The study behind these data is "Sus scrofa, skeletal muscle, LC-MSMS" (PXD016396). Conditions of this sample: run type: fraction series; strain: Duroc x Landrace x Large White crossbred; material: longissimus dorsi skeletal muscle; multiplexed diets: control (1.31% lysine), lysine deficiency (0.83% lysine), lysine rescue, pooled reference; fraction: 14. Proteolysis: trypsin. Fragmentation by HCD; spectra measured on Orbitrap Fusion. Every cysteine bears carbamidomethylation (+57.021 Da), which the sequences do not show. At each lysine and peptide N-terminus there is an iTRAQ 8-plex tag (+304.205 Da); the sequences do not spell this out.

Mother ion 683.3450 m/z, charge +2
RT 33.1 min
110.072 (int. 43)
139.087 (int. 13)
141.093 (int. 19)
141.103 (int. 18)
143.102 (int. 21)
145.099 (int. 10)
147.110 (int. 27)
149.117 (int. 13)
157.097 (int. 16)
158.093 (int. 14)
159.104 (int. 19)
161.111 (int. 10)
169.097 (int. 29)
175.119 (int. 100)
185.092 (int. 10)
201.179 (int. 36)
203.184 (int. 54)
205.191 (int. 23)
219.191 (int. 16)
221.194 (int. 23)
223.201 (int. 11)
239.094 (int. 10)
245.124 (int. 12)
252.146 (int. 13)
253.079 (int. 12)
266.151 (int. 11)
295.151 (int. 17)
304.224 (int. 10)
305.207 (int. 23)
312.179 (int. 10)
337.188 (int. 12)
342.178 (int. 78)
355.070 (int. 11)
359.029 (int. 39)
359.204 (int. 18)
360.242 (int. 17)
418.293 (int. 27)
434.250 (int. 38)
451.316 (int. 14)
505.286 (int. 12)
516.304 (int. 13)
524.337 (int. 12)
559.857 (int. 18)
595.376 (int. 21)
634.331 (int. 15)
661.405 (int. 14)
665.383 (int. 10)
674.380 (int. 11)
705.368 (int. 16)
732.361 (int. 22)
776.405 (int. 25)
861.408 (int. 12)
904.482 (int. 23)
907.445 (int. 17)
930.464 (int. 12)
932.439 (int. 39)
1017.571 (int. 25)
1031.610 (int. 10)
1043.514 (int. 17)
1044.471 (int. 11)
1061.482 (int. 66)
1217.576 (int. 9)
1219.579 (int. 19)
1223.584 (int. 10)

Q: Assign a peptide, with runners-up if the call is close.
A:
- EAEAAMFHR (0.99)

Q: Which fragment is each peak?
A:
mz,ion
110.072,imm. H
158.093,y1-NH3
175.119,y1
295.151,y2-NH3
312.179,y2
434.250,b1
505.286,b2
634.331,b3
705.368,b4
732.361,y6
776.405,b5
861.408,y7
907.445,b6
932.439,y8

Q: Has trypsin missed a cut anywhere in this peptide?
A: No, none.

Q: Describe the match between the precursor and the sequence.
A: Calc. m/z 683.3480, error -4.3 ppm.

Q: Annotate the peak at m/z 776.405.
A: m/z 776.405 is due to b5, that is, the first 5 residues (EAEAA), charge 1+.

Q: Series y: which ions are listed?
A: y1, y2, y6, y7 and y8.